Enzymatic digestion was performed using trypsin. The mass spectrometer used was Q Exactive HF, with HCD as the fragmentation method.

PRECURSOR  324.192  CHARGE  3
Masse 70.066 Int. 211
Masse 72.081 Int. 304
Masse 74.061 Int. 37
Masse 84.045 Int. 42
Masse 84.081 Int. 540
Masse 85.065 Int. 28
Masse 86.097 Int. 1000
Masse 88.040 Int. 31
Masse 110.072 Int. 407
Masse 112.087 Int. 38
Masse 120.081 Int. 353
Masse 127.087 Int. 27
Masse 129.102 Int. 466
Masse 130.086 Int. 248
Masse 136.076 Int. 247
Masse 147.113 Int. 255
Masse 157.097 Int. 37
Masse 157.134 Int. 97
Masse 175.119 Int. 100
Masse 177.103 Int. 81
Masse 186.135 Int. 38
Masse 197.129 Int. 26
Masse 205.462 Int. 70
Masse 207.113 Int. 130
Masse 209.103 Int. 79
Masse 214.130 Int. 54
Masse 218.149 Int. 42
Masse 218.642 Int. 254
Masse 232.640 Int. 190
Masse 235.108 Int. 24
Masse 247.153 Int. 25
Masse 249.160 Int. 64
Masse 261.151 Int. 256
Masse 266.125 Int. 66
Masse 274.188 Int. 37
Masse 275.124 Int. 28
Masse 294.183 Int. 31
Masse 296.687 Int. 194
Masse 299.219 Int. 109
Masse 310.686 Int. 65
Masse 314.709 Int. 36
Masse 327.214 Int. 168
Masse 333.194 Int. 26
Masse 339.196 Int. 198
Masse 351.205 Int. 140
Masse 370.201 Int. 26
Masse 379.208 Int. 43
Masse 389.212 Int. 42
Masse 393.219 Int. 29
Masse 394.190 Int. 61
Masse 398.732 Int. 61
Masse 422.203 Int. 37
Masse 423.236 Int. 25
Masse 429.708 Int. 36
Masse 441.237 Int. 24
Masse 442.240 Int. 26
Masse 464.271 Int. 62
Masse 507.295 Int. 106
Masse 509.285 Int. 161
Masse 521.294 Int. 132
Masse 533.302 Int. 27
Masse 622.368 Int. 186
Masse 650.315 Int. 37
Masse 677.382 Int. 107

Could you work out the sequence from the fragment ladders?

Given a precursor m/z of 324.192 and a charge of 3+, the neutral mass equals 969.554 Da.

y series, C-terminal residue first, counted from water plus a proton (19.018):
y1 147.113: +128.095 = K
y2 294.183: +147.070 = F
y3 351.205: +57.022 = G
y 507.295: +156.090 = a gap that fits R, or G + V (order open)
Remaining mass between the last y ion and MH+: 463.27 = a gap that this step does not resolve

Start at 1.007 (a proton) and follow the b series from the N-terminus:
b 214.130: +213.123 = a gap that fits G + R, or N + V (order open)
b 327.214: +113.084 = L/I
b 464.271: +137.057 = H
b 521.294: +57.023 = G
b 677.382: +156.088 = a gap that fits R, or G + V (order open)
From: last b ion; to: whole peptide (MH+ - H2O); difference: 275.17 = a gap that fits F + K (order open)

Across the two ladders, b 521.294 to the complement of y 351.205: 99.07 = V

From these steps alone: <gap 213.123>LHGVGFK. L stands for leucine or isoleucine, which have the same mass.

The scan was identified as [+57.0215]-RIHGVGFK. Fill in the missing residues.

213.123 Da is [+57.0215]-R, whose residues add up to 213.123.
The whole peptide comes to 969.551 Da, against 969.554 measured.

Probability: 85%
Marked peaks: 147.113 [y(1) +K], 74.061 [y(1)++], 294.183 [y(2) +F], 351.205 [y(3) +G], 507.295 [y(5) +GV], 214.130 [b(1) +[+57.0215]-R], 327.214 [b(2) +I], 464.271 [b(3) +H], 232.640 [b(3)++], 521.294 [b(4) +G], 261.151 [b(4)++], 310.686 [b(5)++ +V], 677.382 [b(6) +G], 339.196 [b(6)++], 129.102 [y(1)-H2O], 130.086 [y(1)-NH3], 333.194 [y(3)-H2O], 186.135 [a(1)], 299.219 [a(2)], 157.097 [internal GV], 72.081 [V immonium], 84.081 [K-NH3 immonium], 86.097 [L/I immonium], 110.072 [H immonium], 112.087 [R-NH3 immonium], 120.081 [F immonium]